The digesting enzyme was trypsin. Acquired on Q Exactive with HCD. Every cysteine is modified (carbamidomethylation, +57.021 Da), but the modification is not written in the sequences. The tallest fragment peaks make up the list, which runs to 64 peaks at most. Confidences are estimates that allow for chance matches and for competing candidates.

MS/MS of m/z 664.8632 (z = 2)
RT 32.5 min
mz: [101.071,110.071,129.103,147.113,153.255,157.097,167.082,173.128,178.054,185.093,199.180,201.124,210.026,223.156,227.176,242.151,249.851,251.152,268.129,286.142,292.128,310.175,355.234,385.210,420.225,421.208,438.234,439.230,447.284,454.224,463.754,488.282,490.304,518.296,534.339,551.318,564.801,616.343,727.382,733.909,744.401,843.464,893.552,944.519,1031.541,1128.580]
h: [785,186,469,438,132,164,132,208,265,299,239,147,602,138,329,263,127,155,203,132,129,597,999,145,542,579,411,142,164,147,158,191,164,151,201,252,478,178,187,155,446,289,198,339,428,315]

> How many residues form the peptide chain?
Number of residues: 12.

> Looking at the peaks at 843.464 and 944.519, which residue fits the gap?
Spacing 101.055 -> threonine (T), residue mass 101.048.

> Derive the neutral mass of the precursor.
Evaluating 2 × (m/z − 1.00728) gives 1327.712 Da.

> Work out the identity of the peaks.
147.113: y1
488.282: y4
616.343: y5
744.401: y6
843.464: y7
944.519: y8
1031.541: y9
564.801: y10(2+)
201.124: b2
385.210: b4
129.103: y1-18
727.382: y6-17
463.754: y8-18(2+)
173.128: a2
268.129: int. PST-18
286.142: int. PST
101.071: imm. Q

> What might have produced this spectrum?
ISPSTVQQNNIK (confident, 99%)

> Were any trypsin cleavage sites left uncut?
The peptide contains none.

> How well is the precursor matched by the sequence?
Computed m/z 664.8621, giving +1.7 ppm error.

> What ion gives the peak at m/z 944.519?
m/z 944.519 corresponds to y8, i.e. the last 8 residues (TVQQNNIK), charge 1+.